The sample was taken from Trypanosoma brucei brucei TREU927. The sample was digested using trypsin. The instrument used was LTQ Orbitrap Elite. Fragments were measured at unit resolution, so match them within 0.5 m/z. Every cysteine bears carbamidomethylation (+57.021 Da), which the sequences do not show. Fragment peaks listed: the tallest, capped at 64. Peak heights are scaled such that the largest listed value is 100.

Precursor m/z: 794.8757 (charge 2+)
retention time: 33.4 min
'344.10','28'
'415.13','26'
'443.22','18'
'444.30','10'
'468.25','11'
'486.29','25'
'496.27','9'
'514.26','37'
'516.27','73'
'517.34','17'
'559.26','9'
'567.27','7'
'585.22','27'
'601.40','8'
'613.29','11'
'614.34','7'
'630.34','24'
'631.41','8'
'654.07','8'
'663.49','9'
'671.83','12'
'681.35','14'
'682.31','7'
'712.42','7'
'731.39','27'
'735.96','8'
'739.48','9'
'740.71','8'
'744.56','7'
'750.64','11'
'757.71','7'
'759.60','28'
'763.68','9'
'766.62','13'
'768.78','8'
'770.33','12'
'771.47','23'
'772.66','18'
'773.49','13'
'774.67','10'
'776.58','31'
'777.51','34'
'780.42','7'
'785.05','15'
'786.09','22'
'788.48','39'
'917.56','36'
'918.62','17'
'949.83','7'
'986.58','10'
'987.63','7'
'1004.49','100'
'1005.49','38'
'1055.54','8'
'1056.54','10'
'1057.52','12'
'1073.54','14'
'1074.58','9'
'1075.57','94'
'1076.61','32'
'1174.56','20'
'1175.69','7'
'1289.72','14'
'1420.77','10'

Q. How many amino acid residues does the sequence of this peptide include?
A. Residue count: 15.

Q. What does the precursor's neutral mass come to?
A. Multiplying (m/z − 1.00728) by 2 gives a neutral mass of 1587.737 Da.

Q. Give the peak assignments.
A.
415.13	b4
486.29	a5
496.27	b5-H2O
514.26	b5
516.27	y4
517.34	y4 13C
567.27	b6-H2O
585.22	b6
613.29	y5-NH3
630.34	y5
631.41	y5 13C
731.39	y6
759.60	y14++
786.09	precursor-H2O++
788.48	y7
917.56	y8
918.62	y8 13C
1004.49	y9
1005.49	y9 13C
1055.54	b11-H2O
1057.52	y10-H2O
1073.54	b11
1074.58	b11 13C
1075.57	y10
1076.61	y10 13C
1174.56	y11
1175.69	y11 13C
1289.72	y12
1420.77	y13

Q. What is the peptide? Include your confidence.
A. {"APMDVASEGTNPMLR": "99%"}

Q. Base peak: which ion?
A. mz=1004.49; ion=y9; description=the last 9 residues (SEGTNPMLR), charge 1+

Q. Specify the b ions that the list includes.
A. b4, b5, b6 and b11.

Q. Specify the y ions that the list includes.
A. y4, y5, y6, y7, y8, y9, y10, y11, y12, y13 and y14.

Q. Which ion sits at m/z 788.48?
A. The signal at m/z 788.48 is annotated y7: the last 7 residues (GTNPMLR), charge 1+.